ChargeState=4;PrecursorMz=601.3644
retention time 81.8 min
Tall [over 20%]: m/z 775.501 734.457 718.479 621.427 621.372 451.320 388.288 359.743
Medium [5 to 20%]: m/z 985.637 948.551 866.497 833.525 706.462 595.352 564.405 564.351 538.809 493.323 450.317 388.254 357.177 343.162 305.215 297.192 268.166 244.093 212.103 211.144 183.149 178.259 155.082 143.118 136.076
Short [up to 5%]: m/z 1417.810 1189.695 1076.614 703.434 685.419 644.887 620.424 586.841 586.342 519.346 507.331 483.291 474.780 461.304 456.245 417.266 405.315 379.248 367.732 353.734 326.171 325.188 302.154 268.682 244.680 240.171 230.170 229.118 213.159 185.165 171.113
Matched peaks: 451.320: y1 +K(+304.21); 564.405: y2 +I; 621.427: y3 +G; 718.479: y4 +P; 359.743: y4^2+; 775.501: y5 +G; 388.254: y5^2+; 985.637: y7 +PL; 493.323: y7^2+; 564.351: b2 +K(+304.21)M; 621.372: b3 +G; 734.457: b4 +L; 367.732: b4^2+; 833.525: b5 +V; 417.266: b5^2+; 948.551: b6 +D; 474.780: b6^2+; 1076.614: b7 +Q; 538.809: b7^2+; 1189.695: b8 +L; 595.352: b8^2+; 644.887: b9^2+ +V; 1417.810: b10 +E; 586.342: b8-18^2+; 586.841: b8-17^2+; 405.315: a1; 706.462: a4; 143.118: GL-28 internal; 155.082: GP internal; 171.113: GL internal; 183.149: PL-28 internal; 185.165: LV-28 internal; 211.144: PL internal; 212.103: GPG internal; 213.159: LV internal; 229.118: VE internal; 244.093: DQ internal; 268.166: PLG internal; 302.154: MGL internal; 325.188: LGPG internal; 326.171: VEP internal; 343.162: VDQ internal; 357.177: DQL internal; 456.245: LVDQ internal; 305.215: cleaved tag
Putative peptide: K(+304.21)MGLVDQLVEPLGPGIK(+304.21), probability 98%
Modified residues: a TMTpro tag on K1 and a TMTpro tag on K17
Calculated mass: 2401.4264 Da
Precursor error: +0.9 ppm
Explained intensity: 82%
Backbone bonds with an ion: 14 of 16
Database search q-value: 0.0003
Species: Mus musculus
Observed mass: 2401.428 Da
Residues whose order the peaks leave open: K1-M2, P11-L12

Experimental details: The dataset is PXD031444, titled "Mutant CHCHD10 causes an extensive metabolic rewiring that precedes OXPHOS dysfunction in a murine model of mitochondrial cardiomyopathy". Material from Mus musculus was analysed. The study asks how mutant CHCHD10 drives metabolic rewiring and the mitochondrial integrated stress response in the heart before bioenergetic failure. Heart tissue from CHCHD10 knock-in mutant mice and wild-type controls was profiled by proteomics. Sample details: material: heart. The digesting enzyme was trypsin. Precursors were fragmented using HCD; instrument: Orbitrap Fusion Lumos.